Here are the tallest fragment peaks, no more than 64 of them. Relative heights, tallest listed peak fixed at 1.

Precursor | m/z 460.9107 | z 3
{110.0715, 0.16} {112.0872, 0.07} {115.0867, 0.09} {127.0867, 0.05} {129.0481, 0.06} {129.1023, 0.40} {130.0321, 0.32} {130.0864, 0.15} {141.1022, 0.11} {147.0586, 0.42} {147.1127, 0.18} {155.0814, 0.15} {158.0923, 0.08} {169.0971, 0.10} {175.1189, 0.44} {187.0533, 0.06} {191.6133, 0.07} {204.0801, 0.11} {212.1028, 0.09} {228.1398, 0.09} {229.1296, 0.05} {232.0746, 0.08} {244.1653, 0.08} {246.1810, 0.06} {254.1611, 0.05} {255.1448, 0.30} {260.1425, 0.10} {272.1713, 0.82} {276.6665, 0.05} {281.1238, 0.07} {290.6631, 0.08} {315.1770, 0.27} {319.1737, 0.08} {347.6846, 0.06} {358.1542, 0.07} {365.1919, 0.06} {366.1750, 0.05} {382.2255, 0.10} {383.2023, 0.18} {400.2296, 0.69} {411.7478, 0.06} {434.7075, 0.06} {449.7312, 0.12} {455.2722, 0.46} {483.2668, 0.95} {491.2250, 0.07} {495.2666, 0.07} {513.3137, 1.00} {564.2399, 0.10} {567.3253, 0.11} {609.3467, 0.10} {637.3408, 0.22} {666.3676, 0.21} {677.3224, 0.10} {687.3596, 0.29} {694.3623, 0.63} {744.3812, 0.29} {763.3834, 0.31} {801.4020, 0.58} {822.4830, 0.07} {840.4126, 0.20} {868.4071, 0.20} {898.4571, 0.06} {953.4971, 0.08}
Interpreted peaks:
y(1) 175.1189
y(2) 272.1713
y(3) 400.2296
y(4) 513.3137
y(5) 687.3596
y(6) 744.3812
y(7) 801.4020
y(8) 898.4571
y(8)^2 449.7312
b(3) 315.1770
b(3)^2 158.0923
b(5) 483.2668
b(6)^2 290.6631
b(7) 637.3408
b(7)^2 319.1737
b(8) 694.3623
b(8)^2 347.6846
b(9) 868.4071
b(9)^2 434.7075
y(2)-H2O 254.1611
y(2)-NH3 255.1448
y(3)-NH3 383.2023
a(5) 455.2722
a(7) 609.3467
a(8) 666.3676
a(9) 840.4126
internal-PG-CO 127.0867
internal-PA-CO 141.1022
internal-PG 155.0814
internal-PA 169.0971
internal-GC(+71.04)-CO 204.0801
internal-PGG 212.1028
internal-GC(+71.04) 232.0746
imm(R-NH3) 112.0872
Top candidate: GTRPAPGGC(+71.04)IQPR
Confidence: 90%
Modifications: propionamide on C9 | Error: +0.8 ppm | Cleavages seen: 9 of 12 | Organism: Homo sapiens | Measured neutral mass: 1379.710 Da | Stretches of unproven order: G1-R3, P4-A5

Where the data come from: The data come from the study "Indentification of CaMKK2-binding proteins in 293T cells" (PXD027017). Origin (species): Homo sapiens. Experimental condition: strain: HEK293T; material: cells; genotype: overexpression of Flag-CaMKK2; treatment: pull-down with bait Flag-CaMKK2; extract: anti-Flag immunoprecipitate. The proteins had been digested by trypsin. The spectra come from Q Exactive, and fragmentation was by HCD.